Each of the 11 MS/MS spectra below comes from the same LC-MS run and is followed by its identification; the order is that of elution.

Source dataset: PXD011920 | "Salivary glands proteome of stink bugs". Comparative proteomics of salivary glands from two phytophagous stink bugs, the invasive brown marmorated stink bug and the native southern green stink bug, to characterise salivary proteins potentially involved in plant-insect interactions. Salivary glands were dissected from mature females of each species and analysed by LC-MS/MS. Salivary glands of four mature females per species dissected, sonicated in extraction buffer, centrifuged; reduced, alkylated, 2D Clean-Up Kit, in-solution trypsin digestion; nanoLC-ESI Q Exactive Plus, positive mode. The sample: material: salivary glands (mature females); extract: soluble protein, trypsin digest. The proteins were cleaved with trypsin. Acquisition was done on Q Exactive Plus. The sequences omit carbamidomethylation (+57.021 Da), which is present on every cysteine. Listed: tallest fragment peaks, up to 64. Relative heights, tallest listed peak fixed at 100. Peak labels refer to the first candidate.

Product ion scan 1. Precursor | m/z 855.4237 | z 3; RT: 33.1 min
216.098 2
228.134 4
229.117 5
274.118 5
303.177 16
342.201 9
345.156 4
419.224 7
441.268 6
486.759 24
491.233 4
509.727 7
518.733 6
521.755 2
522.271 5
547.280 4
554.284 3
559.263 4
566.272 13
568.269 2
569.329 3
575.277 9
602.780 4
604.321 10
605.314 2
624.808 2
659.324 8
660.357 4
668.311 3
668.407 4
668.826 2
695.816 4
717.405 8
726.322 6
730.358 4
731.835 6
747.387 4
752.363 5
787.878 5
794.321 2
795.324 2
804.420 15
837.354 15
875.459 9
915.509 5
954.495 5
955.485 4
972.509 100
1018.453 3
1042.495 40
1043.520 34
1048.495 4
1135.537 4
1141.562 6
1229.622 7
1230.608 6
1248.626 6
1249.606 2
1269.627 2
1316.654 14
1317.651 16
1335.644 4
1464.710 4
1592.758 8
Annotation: 972.509 is y10 | 486.759 is y10++ | 1317.651 is y13 isotope | 804.420 is y8 | 1316.654 is y13 | 566.272 is b11-H2O++ | 604.321 is b6 | 575.277 is b11++ | 875.459 is y9 | 659.324 is b13-H2O++ | 1592.758 is b15 | 717.405 is b7 | 1229.622 is y12 | 419.224 is y4 | 1248.626 is b12 | 1230.608 is b12-H2O | 787.878 is b15-H2O++ | 274.118 is int(SW) | 522.271 is y11++ | 752.363 is b14-H2O++ | 954.495 is y10-H2O | 747.387 is y7 | 955.485 is y10-NH3 | 547.280 is y5 | 345.156 is int(SWA) | 1048.495 is b10 | 660.357 is y6 | 1335.644 is b13 | 491.233 is int(PNAHA) | 624.808 is b12++ | 216.098 is int(NT)
Candidates:
- IPNAHAIGCNTVSWAPAGSLQSQGK - very high
Modified residues: only the fixed ones; Elemental formula: C110H174N34O35S; Share of listed intensity explained: 59%; Cleavages seen: 14 of 24; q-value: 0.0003; Order taken from the database: I1-A6, G8-N10, S22-K25

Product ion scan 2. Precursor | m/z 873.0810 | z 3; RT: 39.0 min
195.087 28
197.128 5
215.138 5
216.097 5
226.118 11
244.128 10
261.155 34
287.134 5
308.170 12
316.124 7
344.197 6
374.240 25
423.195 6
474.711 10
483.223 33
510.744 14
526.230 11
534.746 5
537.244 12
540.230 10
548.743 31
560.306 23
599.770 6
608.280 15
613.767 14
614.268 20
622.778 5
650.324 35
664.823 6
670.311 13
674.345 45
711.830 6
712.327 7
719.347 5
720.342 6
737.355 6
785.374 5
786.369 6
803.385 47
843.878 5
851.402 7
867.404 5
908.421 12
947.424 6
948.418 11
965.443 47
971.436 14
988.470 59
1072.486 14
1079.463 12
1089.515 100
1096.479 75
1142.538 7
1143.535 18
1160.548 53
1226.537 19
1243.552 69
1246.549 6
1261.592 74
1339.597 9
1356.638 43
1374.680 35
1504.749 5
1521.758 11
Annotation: 1089.515 is y10 | 1096.479 is b10 | 1261.592 is y12 | 1243.552 is b11 | 988.470 is y9 | 1160.548 is y11 | 965.443 is b9 | 803.385 is y7 | 674.345 is y6 | 1356.638 is b12 | 1374.680 is y13 | 650.324 is b6 | 261.155 is y2 | 483.223 is b9++ | 548.743 is b10++ | 195.087 is b2 | 374.240 is y3 | 560.306 is y5 | 614.268 is b11-NH3++ isotope | 1226.537 is b11-NH3 | 1143.535 is y11-NH3 | 613.767 is b11-NH3++ | 1072.486 is y10-NH3 | 971.436 is y9-NH3 | 670.311 is b12-NH3++ | 308.170 is b3 | 537.244 is b5 | 1079.463 is b10-NH3 | 1521.758 is y14 | 948.418 is b9-NH3 | 474.711 is b9-NH3++ | 540.230 is b10-NH3++ | 244.128 is y2-NH3 | 1339.597 is b12-NH3 | 851.402 is b8 | 316.124 is int(SNN) | 1142.538 is y11-H2O | 737.355 is b7 | 423.195 is b4 | 786.369 is y7-NH3 | 947.424 is b9-H2O | 216.097 is int(TN) | 215.138 is int(IT) | 197.128 is int(IT-H2O) | 719.347 is b7-H2O | 867.404 is parent-NH3+++ | 785.374 is y7-H2O | 287.134 is int(ATN)
Candidates:
- GHLDNISNNMFITATNAENGELNK - very high
Modified residues: none; Elemental formula: C109H173N33O40S; Share of listed intensity explained: 90%; Cleavages seen: 19 of 23; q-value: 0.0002; Order taken from the database: G1-H2, N16-A17, G20-E21, N23-K24

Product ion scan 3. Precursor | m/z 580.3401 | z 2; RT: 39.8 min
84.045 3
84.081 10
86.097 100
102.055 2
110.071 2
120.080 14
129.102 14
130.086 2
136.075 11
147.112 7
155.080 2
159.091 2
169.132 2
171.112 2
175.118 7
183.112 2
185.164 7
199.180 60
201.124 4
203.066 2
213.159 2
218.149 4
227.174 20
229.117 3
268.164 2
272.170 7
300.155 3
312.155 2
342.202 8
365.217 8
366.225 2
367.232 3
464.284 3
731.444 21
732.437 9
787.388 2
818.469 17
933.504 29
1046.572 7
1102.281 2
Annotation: 86.097 is L/I immonium | 199.180 is a2 | 933.504 is y9 | 731.444 is y7 | 227.174 is b2 | 818.469 is y8 | 129.102 is y1-H2O | 120.080 is F immonium | 84.081 is K-NH3 immonium | 365.217 is y3 | 342.202 is b3 | 147.112 is y1 | 185.164 is int(LV-CO) | 1046.572 is y10 | 218.149 is y2 | 201.124 is y2-NH3 | 464.284 is y4 | 229.117 is int(LD) | 367.232 is int(PGLV) | 366.225 is y7++ | 203.066 is int(DS) | 213.159 is int(LV) | 171.112 is int(GL) | 268.164 is int(PGL) | 130.086 is y1-NH3 | 155.080 is int(PG)
Candidates:
- LLDSPGLVFAK - very high
Modified residues: none; Elemental formula: C55H90N12O15; Share of listed intensity explained: 86%; Cleavages seen: 8 of 10; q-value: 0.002; Order taken from the database: P5-L7

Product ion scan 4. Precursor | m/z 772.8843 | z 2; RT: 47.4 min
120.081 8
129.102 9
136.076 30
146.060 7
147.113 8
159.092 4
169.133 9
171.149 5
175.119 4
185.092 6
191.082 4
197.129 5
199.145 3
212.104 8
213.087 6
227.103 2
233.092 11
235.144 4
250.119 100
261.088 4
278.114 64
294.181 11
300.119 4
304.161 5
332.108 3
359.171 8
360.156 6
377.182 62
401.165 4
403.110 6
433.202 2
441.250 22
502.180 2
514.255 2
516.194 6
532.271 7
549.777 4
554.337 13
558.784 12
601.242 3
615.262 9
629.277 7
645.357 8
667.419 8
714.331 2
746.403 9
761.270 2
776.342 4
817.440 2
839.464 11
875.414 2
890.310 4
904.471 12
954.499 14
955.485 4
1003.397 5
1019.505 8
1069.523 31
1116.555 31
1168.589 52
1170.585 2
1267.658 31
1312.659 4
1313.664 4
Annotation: 250.119 is a2 | 278.114 is b2 | 377.182 is b3 | 1168.589 is y10 | 1069.523 is y9 | 1267.658 is y11 | 136.076 is Y immonium | 441.250 is y3 | 954.499 is y8 | 554.337 is y4 | 294.181 is y2 | 839.464 is y7 | 129.102 is y1-H2O | 120.081 is F immonium | 667.419 is y5 | 359.171 is b3-H2O | 147.113 is y1 | 403.110 is int(DDGD) | 360.156 is b3-NH3 | 171.149 is int(VV-CO) | 401.165 is int(DGDI) | 261.088 is b2-NH3 | 199.145 is int(VV)
Candidates:
- NYVVDDGDIIFFK - very high
Modified residues: none; Elemental formula: C73H105N15O22; Share of listed intensity explained: 68%; Cleavages seen: 10 of 12; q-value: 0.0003; Order taken from the database: N1-Y2, G7-D8

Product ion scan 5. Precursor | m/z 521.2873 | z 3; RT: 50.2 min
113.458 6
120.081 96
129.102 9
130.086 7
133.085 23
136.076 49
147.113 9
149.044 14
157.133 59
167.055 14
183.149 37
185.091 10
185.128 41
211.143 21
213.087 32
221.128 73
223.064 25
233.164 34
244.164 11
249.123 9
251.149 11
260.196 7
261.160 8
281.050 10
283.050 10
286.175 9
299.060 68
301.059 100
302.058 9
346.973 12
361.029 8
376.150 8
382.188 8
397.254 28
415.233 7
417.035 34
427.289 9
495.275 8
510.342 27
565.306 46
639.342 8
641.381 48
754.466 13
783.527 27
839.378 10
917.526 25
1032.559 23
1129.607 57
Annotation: 120.081 is F immonium | 221.128 is int(TF-CO) | 157.133 is a2 | 1129.607 is y9 | 136.076 is Y immonium | 641.381 is y5 | 565.306 is y9++ | 185.128 is b2 | 213.087 is int(PD) | 397.254 is y3 | 510.342 is y4 | 917.526 is y7 | 1032.559 is y8 | 754.466 is y6 | 251.149 is int(IH) | 185.091 is int(PD-CO) | 286.175 is b3 | 249.123 is int(TF) | 147.113 is y1 | 129.102 is y1-H2O | 495.275 is int(LMIH) | 376.150 is int(PDY) | 382.188 is int(MIH) | 130.086 is y1-NH3 | 415.233 is b4-H2O | 260.196 is y2
Candidates:
- LATFPDYLMIHLK - very high
Modified residues: none; Elemental formula: C75H116N16O18S; Share of listed intensity explained: 59%; Cleavages seen: 11 of 12; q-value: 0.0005; Order taken from the database: L1-A2

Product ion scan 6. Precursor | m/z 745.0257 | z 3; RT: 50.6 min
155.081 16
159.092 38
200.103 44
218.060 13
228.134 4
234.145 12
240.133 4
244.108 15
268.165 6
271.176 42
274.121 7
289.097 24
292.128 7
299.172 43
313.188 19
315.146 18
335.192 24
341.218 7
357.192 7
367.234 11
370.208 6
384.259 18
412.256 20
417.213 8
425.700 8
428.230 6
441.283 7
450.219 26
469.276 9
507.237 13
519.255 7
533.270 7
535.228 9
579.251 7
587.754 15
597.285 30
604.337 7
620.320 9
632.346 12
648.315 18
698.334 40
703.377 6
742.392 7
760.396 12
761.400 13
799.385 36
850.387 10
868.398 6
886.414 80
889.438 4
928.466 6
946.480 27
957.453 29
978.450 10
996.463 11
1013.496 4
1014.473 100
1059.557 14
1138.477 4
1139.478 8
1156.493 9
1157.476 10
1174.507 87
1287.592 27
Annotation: 1014.473 is y10 | 1174.507 is y11 | 886.414 is y8 | 200.103 is b3 | 299.172 is b4 | 271.176 is a4 | 698.334 is y6 | 159.092 is y3-H2O++ | 799.385 is y7 | 597.285 is y5 | 957.453 is y9 | 946.480 is b10 | 1287.592 is y12 | 450.219 is y4 | 289.097 is int(CGA) | 335.192 is y3 | 412.256 is b5 | 315.146 is int(AGW) | 384.259 is a5 | 587.754 is y11++ | 244.108 is int(GW) | 1059.557 is b11 | 218.060 is int(CG) | 760.396 is b9 | 632.346 is b7 | 234.145 is y2 | 996.463 is y10-H2O | 1157.476 is y11-NH3 | 1156.493 is y11-H2O | 469.276 is b6 | 292.128 is int(GYA) | 357.192 is int(GWL) | 274.121 is int(LC) | 441.283 is a6 | 742.392 is b9-H2O | 341.218 is int(GAVL) | 928.466 is b10-H2O | 703.377 is b8 | 868.398 is y8-H2O | 428.230 is int(AGWL) | 228.134 is int(GAV)
Candidates:
- AGAVLGYAGWLCGASTTFDTSK - very high
Modified residues: only the fixed ones; Elemental formula: C99H149N25O32S; Share of listed intensity explained: 82%; Cleavages seen: 18 of 21; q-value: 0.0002; Order taken from the database: A1-A3, S21-K22

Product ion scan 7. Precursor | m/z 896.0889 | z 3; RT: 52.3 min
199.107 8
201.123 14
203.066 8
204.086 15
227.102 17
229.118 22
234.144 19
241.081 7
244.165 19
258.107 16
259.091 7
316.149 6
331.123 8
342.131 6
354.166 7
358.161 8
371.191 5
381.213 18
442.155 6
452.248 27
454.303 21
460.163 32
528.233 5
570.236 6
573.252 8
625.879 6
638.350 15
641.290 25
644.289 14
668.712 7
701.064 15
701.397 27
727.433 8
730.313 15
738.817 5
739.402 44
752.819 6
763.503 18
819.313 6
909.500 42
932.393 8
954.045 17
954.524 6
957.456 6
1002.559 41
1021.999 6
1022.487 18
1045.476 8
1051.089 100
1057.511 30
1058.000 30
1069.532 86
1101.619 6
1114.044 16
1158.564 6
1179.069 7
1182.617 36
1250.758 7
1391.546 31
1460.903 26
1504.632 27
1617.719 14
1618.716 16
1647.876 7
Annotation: 1069.532 is y10 | 739.402 is y7 | 909.500 is y9 | 1182.617 is y11 | 460.163 is b4 | 1391.546 is b12 | 1057.511 is y19++ | 1504.632 is b13 | 452.248 is y4 | 234.144 is y2 | 381.213 is y3 | 1618.716 is b14 isotope | 258.107 is int(QE) | 1114.044 is y20++ | 638.350 is y6 | 644.289 is b6 | 1617.719 is b14 | 203.066 is b2 | 573.252 is b5 | 331.123 is b3 | 752.819 is b13++ | 442.155 is b4-H2O | 1021.999 is y18++ | 371.191 is int(QEL)
Candidates:
- SDQELAMYSHDNIICGITSVAFSK - very high
Modified residues: only the fixed ones; Elemental formula: C115H180N30O40S2; Share of listed intensity explained: 47%; Cleavages seen: 14 of 23; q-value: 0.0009; Order taken from the database: S1-D2, M7-N12, G16-I17, S19-V20, S23-K24

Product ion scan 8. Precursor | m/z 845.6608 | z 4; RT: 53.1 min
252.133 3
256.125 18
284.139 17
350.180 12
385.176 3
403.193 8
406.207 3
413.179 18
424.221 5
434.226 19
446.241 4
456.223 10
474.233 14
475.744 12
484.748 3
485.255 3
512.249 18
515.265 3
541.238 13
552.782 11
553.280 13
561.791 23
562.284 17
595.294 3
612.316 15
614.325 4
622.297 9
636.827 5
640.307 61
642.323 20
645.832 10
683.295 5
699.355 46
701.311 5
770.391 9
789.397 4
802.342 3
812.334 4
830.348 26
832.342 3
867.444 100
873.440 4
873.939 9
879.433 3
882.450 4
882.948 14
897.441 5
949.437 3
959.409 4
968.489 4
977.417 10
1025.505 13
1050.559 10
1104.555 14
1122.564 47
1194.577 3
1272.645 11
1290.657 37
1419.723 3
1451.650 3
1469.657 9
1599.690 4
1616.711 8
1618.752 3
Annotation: 867.444 is y8 | 640.307 is b6 | 1122.564 is y11 | 699.355 is y6 | 1290.657 is y13 | 561.791 is y11++ | 434.226 is y8++ | 413.179 is int(PWE) | 512.249 is int(PWEV) | 284.139 is int(PW) | 612.316 is a6 | 1104.555 is y11-H2O | 474.233 is int(PTFGA) | 1025.505 is y10 | 541.238 is b5 | 553.280 is y11-NH3++ | 475.744 is y9-H2O++ | 350.180 is y6++ | 1272.645 is y13-H2O | 552.782 is y11-H2O++ | 645.832 is y13++ | 1469.657 is b14 | 622.297 is b6-H2O | 873.939 is y18-NH3++ | 770.391 is y7 | 1616.711 is b15 | 403.193 is int(PTFG) | 636.827 is y13-H2O++ | 424.221 is int(PAPGT) | 968.489 is y9 | 882.450 is y18++ | 873.440 is y18-H2O++ | 1599.690 is b15-NH3 | 1451.650 is b14-H2O | 484.748 is y9++ | 515.265 is y4
Candidates:
- GAPWEVPDTASTQEFPTFGAPAPGTPAPSWGPR - high
Modified residues: none; Elemental formula: C155H219N39O47; Share of listed intensity explained: 76%; Cleavages seen: 12 of 32; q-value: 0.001; Order taken from the database: G1-E5, P7-E14, P16-A20, P21-A22, P28-S29, W30-R33

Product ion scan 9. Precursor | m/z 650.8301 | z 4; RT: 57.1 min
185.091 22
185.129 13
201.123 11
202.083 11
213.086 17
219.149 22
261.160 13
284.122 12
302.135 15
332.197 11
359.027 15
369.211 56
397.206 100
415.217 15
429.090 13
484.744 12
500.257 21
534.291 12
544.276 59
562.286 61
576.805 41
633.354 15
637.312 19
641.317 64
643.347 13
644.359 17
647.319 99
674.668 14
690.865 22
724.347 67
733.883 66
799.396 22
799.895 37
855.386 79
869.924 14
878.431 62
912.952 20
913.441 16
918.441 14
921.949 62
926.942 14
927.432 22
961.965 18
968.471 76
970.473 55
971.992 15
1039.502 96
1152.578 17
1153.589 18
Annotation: 397.206 is b4-H2O | 647.319 is y18+++ | 1039.502 is y9 | 855.386 is y7 | 968.471 is y8 | 724.347 is y6 | 733.883 is y13++ | 878.431 is y16++ | 921.949 is y17++ | 562.286 is b5 | 544.276 is b5-H2O | 970.473 is y18++ | 576.805 is y10++ | 799.895 is y14++ isotope | 799.396 is y14++ | 185.091 is int(PS) | 500.257 is y4 | 912.952 is y17-H2O++ | 637.312 is y5 | 961.965 is y18-NH3++ | 1153.589 is y10 isotope | 1152.578 is y10 | 213.086 is b2-H2O | 913.441 is y17-NH3++ | 302.135 is b3 | 415.217 is b4 | 869.924 is y16-NH3++ | 261.160 is int(LF) | 643.347 is b6-H2O | 185.129 is int(AL) | 284.122 is b3-H2O | 534.291 is a5 | 484.744 is y8++ | 332.197 is int(ALF) | 202.083 is int(SN)
Candidates:
- ETALFVPSGTMSNLLALMSHSHTR - very high
Modified residues: none; Elemental formula: C112H182N32O35S2; Share of listed intensity explained: 80%; Cleavages seen: 15 of 23; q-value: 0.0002; Order taken from the database: E1-A3, G9-T10, S12-L14, S21-R24

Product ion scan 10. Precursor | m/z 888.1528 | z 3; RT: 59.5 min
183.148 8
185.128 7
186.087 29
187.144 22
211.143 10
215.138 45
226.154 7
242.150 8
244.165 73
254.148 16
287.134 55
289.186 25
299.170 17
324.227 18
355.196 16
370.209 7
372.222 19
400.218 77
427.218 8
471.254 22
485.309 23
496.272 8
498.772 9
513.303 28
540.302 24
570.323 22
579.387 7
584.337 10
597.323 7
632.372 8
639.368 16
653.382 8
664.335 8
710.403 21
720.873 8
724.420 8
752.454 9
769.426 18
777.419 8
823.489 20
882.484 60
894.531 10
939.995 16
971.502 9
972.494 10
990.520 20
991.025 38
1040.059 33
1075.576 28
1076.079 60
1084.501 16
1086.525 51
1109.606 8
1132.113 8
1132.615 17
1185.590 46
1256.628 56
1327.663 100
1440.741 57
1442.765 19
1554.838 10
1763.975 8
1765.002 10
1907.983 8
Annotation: 1327.663 is y12 | 400.218 is b4 | 244.165 is y2 | 882.484 is y16++ | 1076.079 is y20++ isotope | 1440.741 is y13 | 1256.628 is y11 | 287.134 is int(TGQ) | 1086.525 is y9 | 1185.590 is y10 | 215.138 is b2 | 991.025 is y18++ isotope | 1040.059 is y19++ | 186.087 is int(GQ) | 1075.576 is y20++ | 513.303 is b5 | 485.309 is y4 | 187.144 is a2 | 990.520 is y18++ | 372.222 is y3 | 769.426 is y6 | 324.227 is int(PLL) | 299.170 is int(GQL) | 1132.615 is y21++ isotope | 254.148 is b3-H2O | 939.995 is y17++ | 355.196 is y3-NH3 | 584.337 is b6 | 211.143 is int(PL) | 971.502 is y8 | 720.873 is y13++ | 183.148 is int(PL-CO) | 1763.975 is y16 | 664.335 is y12++ | 1132.113 is y21++ | 1109.606 is b11 | 427.218 is int(TDPL) | 632.372 is y5 | 777.419 is y14++ | 242.150 is int(QL) | 496.272 is b5-NH3 | 370.209 is int(GQLA) | 579.387 is int(PLLIAA) | 185.128 is int(LA) | 226.154 is y2-H2O
Candidates:
- ITGQLAVTDPLLIAAVDSDHFLQPK - very high
Modified residues: none; Elemental formula: C121H196N30O37; Share of listed intensity explained: 81%; Cleavages seen: 19 of 24; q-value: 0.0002; Order taken from the database: I1-T2, G3-Q4, P10-L11, S18-D19, P24-K25

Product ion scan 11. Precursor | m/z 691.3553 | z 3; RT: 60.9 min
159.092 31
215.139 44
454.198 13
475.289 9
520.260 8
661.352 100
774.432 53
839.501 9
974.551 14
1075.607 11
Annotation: 661.352 is y6 | 774.432 is y7 | 215.139 is a2 | 159.092 is W immonium | 974.551 is y9 | 1075.607 is y10 | 475.289 is y4
Candidates:
- ELPDENLWTSILGEVQTK - high
Modified residues: none; Elemental formula: C92H146N22O32; Share of listed intensity explained: 90%; Cleavages seen: 5 of 17; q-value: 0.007; Order taken from the database: E1-W8, S10-I11, G13-E14, V15-K18